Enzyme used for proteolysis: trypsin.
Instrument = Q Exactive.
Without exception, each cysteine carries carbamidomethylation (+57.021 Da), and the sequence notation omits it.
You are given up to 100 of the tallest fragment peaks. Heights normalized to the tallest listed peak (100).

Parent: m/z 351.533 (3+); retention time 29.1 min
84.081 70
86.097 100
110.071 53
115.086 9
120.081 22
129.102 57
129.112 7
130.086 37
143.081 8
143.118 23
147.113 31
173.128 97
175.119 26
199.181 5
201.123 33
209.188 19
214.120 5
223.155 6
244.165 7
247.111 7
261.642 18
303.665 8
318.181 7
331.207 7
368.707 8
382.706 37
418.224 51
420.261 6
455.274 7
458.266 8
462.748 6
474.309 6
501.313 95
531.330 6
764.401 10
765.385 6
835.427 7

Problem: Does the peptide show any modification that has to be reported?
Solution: Modifications to report: none.

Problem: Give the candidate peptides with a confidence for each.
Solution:
#1 HIRDLEAAK, probability 0.99

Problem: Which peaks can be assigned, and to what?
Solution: {"84.081": "immonium K-NH3", "86.097": "immonium L/I", "110.071": "immonium H", "115.086": "internal AA-CO", "129.102": "y_1-H2O", "129.112": "immonium R", "130.086": "y_1-NH3", "143.081": "internal AA", "147.113": "y_1", "201.123": "y_2-NH3", "223.155": "a_2", "261.642": "b_4^2", "318.181": "b_5^2", "382.706": "b_6^2", "418.224": "y_4", "458.266": "y_8^2", "764.401": "b_6", "835.427": "b_7"}

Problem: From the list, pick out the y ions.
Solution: y1, y4 and y8.

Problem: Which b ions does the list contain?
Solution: b4, b5, b6 and b7.